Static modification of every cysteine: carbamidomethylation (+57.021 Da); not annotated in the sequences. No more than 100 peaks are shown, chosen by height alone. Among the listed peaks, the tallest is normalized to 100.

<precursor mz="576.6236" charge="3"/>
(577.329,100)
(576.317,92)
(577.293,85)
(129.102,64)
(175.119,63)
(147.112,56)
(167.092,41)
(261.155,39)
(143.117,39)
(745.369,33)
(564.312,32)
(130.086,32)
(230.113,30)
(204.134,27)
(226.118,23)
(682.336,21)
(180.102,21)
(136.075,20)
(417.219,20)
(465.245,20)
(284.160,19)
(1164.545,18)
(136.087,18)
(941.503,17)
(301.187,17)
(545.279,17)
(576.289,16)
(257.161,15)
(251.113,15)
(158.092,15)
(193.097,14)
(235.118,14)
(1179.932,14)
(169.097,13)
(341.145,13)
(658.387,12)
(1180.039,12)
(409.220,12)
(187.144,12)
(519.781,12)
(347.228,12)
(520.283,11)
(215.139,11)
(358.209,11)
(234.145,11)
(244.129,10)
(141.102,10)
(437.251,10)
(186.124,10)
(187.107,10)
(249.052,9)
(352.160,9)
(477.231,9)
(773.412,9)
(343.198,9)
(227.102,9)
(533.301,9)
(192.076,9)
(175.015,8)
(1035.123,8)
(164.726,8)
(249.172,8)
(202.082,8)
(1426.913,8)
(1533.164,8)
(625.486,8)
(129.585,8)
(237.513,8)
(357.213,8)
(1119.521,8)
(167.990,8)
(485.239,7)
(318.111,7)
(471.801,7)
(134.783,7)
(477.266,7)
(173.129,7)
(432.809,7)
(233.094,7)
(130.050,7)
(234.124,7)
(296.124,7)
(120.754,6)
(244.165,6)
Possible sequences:
1. (+26)-HSTIVPENAAHQGANR (80%)
Precursor neutral mass: 1726.849 Da
Fragment annotation: 175.119 (y1) | 564.312 (b5) | 682.336 (y6) | 417.219 (y4) | 465.245 (b4) | 1164.545 (y11) | 136.087 (a1) | 545.279 (y5) | 251.113 (b2) | 158.092 (y1-NH3) | 341.145 (internal PEN) | 437.251 (a4) | 352.160 (b3)

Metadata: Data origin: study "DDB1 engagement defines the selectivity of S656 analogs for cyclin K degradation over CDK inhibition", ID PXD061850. The analysed material came from Homo sapiens. Experimental condition: strain: OCI-AML5; material: cells. Proteins were cut into peptides with trypsin. The peptide ions were fragmented by HCD; the mass spectrometer was Q Exactive HF.